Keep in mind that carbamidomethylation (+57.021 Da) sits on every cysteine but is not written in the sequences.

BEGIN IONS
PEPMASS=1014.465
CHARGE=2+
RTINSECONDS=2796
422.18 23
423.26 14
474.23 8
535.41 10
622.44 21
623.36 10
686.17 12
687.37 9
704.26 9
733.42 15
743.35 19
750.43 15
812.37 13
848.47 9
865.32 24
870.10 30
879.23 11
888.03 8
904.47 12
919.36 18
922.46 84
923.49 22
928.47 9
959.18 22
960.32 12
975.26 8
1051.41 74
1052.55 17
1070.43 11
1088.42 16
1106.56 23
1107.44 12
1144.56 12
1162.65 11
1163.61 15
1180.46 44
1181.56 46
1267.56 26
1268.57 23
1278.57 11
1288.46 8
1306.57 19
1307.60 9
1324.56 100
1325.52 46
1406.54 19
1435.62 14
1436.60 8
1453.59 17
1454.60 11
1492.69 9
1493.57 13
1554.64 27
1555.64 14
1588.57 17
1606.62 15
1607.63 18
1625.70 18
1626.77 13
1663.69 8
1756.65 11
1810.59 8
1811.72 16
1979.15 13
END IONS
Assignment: TAVMATEGSEEGDQSLGFAK (99%)
Mods: none
Chemical formula: C84H134N22O34S
Theoretical neutral mass: 2026.9154 Da
Matched intensity: 73%
Backbone bonds with an ion: 16 of 19
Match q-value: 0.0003
Source protein: H(+)-exporting diphosphatase (TCDM_04844, V5BFF6)
Location: 213-232
Protein's organism: Trypanosoma cruzi
Precursor neutral mass: 2026.915 Da
Peak labels: 1324.56 (y13), 922.46 (y9), 1051.41 (y10), 1325.52 (y13 isotope), 1180.46 (y11), 1554.64 (y15), 1267.56 (y12), 865.32 (y8), 1106.56 (b11), 1268.57 (y12 isotope), 422.18 (y4), 923.49 (y9 isotope), 622.44 (y6), 1306.57 (y13-H2O), 743.35 (b8-H2O), 1406.54 (b14), 1625.70 (y16), 1588.57 (b16-H2O), 1453.59 (y14), 1052.55 (y10 isotope), 1088.42 (b11-H2O), 1606.62 (b16), 733.42 (a8 or y7-NH3), 750.43 (y7), 1435.62 (y14-H2O), 1555.64 (y15 isotope), 1626.77 (y16 isotope), 1493.57 (b15), 1107.44 (b11 isotope), 904.47 (y9-H2O), 1454.60 (y14 isotope), 1278.57 (b13), 1756.65 (y17), 623.36 (y6 isotope), 535.41 (y5), 928.47 (y18++), 704.26 (b7), 848.47 (b9 or y8-NH3), 1307.60 (y13-H2O isotope), 474.23 (b5), 1663.69 (b17)

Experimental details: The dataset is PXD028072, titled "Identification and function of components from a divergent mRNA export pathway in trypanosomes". Species of origin: Trypanosoma cruzi Dm28c. Proteolytic enzyme: trypsin. The experiment used LTQ Orbitrap XL ETD as its mass spectrometer. Expect fragment mass errors of up to 0.5 m/z.